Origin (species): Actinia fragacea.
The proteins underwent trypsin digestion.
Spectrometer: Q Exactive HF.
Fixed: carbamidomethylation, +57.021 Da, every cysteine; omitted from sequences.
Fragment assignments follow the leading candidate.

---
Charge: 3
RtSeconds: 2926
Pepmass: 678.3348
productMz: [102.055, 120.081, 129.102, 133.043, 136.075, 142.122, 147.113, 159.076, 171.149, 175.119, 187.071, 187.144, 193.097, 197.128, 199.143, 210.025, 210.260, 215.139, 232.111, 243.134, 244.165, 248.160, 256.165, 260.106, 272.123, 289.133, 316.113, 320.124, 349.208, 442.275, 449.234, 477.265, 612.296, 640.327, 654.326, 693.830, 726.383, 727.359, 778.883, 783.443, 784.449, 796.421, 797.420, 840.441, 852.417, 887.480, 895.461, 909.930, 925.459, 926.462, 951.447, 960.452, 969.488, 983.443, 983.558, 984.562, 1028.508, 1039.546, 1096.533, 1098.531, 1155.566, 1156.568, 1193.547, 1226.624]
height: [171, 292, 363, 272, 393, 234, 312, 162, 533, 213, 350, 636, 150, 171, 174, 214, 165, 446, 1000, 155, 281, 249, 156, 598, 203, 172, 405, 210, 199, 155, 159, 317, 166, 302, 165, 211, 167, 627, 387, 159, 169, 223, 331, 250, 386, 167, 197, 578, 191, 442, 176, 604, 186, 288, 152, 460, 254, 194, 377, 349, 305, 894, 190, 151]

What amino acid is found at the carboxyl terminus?
K (lysine).

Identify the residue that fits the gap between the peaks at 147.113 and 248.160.
The spacing of 101.047 matches threonine (T), whose residue mass is 101.048.

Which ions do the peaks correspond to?
187.14 a2 | 727.36 y7 | 960.45 y17++ | 909.93 y16++ | 215.14 b2 | 136.08 immonium Y | 852.42 y15++ | 129.10 y1-H2O | 1098.53 y10 | 477.27 y5 | 147.11 y1 | 640.33 y6 | 120.08 immonium F | 133.04 immonium C(cam) | 840.44 y8 | 248.16 y2 | 693.83 y12++ | 320.12 int DFG | 349.21 y3 | 1193.55 b10 | 969.49 y9 | 951.45 y17-H2O++ | 197.13 b2-H2O | 102.06 immonium E | 1226.62 y11

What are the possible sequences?
ITDFGLCKEEISYGATTK - very high

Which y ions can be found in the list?
y1, y2, y3, y5, y6, y7, y8, y9, y10, y11, y12, y15, y16 and y17.

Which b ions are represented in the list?
b2 and b10.

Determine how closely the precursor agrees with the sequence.
The m/z should be 678.3347 in theory, so the error is +0.1 ppm.